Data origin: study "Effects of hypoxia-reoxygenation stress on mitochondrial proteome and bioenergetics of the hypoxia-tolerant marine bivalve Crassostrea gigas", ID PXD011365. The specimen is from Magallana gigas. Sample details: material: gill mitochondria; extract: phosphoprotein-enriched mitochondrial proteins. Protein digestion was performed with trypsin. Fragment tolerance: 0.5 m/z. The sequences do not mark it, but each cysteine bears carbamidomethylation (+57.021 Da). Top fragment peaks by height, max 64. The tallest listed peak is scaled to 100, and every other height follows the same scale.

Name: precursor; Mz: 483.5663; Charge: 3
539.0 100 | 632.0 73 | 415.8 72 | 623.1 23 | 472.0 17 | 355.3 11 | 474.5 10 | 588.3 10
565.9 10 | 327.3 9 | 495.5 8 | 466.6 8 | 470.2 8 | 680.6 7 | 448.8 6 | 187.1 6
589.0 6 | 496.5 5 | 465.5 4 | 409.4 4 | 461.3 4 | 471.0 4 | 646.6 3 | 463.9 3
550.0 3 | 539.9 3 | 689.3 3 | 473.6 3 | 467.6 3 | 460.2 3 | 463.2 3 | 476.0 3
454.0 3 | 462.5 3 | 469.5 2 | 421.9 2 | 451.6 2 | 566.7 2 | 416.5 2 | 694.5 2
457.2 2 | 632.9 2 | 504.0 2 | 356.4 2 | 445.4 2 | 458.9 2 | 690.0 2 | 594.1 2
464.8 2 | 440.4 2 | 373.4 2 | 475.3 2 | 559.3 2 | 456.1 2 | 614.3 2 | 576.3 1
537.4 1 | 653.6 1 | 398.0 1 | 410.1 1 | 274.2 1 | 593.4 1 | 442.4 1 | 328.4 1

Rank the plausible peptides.
ADSVSGDGVQEKEK (0.99)

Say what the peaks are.
ion	m/z
b2	187.1
b4-H2O	355.3
b4-H2O+i	356.4
y7^2	409.4
y12-H2O^3	415.8
b5	460.2
y8^2	466.6
y9^2	495.5
y10^2	539.0
y11^2	588.3
y12-H2O^2	623.1
y12^2	632.0

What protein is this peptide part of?
RING-type E3 ubiquitin transferase (A0A8W8KD57), residues 1151 to 1164; it is shared, with other genes numbering 1.

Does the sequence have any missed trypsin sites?
1 in total, after K12.

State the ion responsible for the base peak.
m/z 539.0 is assigned as y10^2, that is, the last 10 residues (SGDGVQEKEK), charge 2+.

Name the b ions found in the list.
b2 and b5.